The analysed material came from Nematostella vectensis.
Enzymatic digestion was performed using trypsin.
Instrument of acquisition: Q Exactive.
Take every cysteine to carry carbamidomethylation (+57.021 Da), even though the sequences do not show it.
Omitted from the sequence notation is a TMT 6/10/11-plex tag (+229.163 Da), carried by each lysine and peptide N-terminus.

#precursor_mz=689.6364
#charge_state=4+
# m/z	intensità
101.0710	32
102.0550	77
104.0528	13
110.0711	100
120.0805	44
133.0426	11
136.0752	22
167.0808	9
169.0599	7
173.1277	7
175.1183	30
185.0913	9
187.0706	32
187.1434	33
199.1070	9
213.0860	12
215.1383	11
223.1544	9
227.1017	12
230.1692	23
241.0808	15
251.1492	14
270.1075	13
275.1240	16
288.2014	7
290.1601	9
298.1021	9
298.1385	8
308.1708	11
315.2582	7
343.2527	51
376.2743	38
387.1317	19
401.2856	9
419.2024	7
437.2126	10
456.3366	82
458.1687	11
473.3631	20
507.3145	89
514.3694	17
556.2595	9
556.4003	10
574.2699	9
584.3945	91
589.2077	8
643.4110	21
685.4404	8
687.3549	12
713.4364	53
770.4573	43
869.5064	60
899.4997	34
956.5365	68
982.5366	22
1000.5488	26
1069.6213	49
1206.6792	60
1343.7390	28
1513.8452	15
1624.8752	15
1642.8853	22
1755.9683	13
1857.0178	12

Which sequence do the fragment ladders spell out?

The precursor ion at m/z 689.6364 carries charge 4+, so its neutral mass is 2754.516 Da.

The y series is read from the C-terminus and starts from water plus a proton (19.018):
y1 175.1183: +156.1005 = R
y2 288.2014: +113.0831 = L/I
y3 401.2856: +113.0842 = L/I
y4 514.3694: +113.0838 = L/I
y5 643.4110: +129.0416 = E
y7 869.5064: +226.0954 = maybe E + P; order not shown
y8 956.5365: +87.0301 = S
y9 1069.6213: +113.0848 = L/I
y10 1206.6792: +137.0579 = H
y11 1343.7390: +137.0598 = H
y13 1513.8452: +170.1062 = maybe A + V, or G + L/I; order not shown
y14 1642.8853: +129.0401 = E
y15 1755.9683: +113.0830 = L/I
y16 1857.0178: +101.0495 = T
What remains between the final y ion and the whole peptide (MH+)? 898.51 = a gap that this step does not resolve

b series, read from the N-terminus, beginning at a proton (1.007):
b1 343.2527: +342.2454 = L/I with the terminal +229.16
b2 456.3366: +113.0839 = L/I
b3 584.3945: +128.0579 = Q
b4 713.4364: +129.0419 = E
b5 770.4573: +57.0209 = G
b6 899.4997: +129.0424 = E
b7 1000.5488: +101.0491 = T

Partial sequence: LLQEGETLE[gap 170.1062]HHLS[gap 226.0954]ELLLR. L stands for leucine or isoleucine, which have the same mass.

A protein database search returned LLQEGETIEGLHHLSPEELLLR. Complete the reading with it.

GL accounts for the 170.1062 gap (calc. 170.106).
PE accounts for the 226.0954 gap (calc. 226.095).
Peptide mass: 2754.512 Da (calculated).

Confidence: 0.99
Annotated peaks:
- imm(H), 110.07
- b3, 584.39
- b2, 456.34
- imm(E), 102.06
- y8, 956.54
- y10, 1206.68
- y7, 869.51
- b4, 713.44
- b1, 343.25
- y9, 1069.62
- b5, 770.46
- b6, 899.50
- internal-TI-CO, 187.14
- imm(Q), 101.07
- internal-EG, 187.07
- y1, 175.12
- y11, 1343.74
- b7, 1000.55
- intact tag, 230.17
- b7-H2O, 982.54
- y14, 1642.89
- y5, 643.41
- y4, 514.37
- internal-HH, 275.12
- y13, 1513.85
- y14-H2O, 1624.88
- internal-LH, 251.15
- y15, 1755.97
- internal-PE, 227.10
- y16, 1857.02
- internal-GLH, 308.17
- internal-TI, 215.14
- a3, 556.40
- internal-EGLH, 437.21
- internal-LH-CO, 223.15
- internal-SP, 185.09
- internal-PE-CO, 199.11
- y3, 401.29
- internal-SP-H2O, 167.08
- a4, 685.44
- internal-EG-H2O, 169.06
- a1, 315.26
- y2, 288.20